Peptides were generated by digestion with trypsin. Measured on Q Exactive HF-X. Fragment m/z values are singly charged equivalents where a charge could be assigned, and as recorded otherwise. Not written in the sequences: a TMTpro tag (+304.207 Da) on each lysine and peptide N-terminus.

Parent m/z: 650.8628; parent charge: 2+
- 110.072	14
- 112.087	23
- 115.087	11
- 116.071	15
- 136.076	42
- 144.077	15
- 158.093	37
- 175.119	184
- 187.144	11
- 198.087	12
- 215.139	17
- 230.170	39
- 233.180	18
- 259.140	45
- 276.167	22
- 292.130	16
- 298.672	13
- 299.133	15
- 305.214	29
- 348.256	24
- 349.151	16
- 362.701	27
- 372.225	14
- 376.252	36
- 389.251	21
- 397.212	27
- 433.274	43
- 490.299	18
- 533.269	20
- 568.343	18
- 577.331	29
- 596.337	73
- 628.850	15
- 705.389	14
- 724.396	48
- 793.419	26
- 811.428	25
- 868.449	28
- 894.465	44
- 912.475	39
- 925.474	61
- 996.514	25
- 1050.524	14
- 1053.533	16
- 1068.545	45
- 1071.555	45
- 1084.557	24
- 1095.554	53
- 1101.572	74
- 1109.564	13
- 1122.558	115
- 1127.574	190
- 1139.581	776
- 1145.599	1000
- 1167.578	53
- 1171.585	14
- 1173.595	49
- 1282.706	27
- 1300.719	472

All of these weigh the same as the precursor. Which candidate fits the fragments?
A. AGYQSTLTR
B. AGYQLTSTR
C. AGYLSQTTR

Option A. b and y ions matched to peaks: 14 for A, 10 for B and 8 for C.

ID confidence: secure, 99%
Marked peaks: immonium R-NH3 at 112.09; immonium Y at 136.08; y1-NH3 at 158.09; y1 at 175.12; y2-NH3 at 259.14; y2 at 276.17; tag ion at 305.21; a1 at 348.26; internal-GYQ at 349.15; y3-NH3 at 372.23; b1 at 376.25; y3 at 389.25; b2 at 433.27; y4 at 490.30; a3 at 568.34; y5 at 577.33; b3 at 596.34; y6 at 705.39; b4 at 724.40; b5-H2O at 793.42; b5 at 811.43; y7 at 868.45; b6-H2O at 894.47; b6 at 912.48; y8 at 925.47; p at 1300.72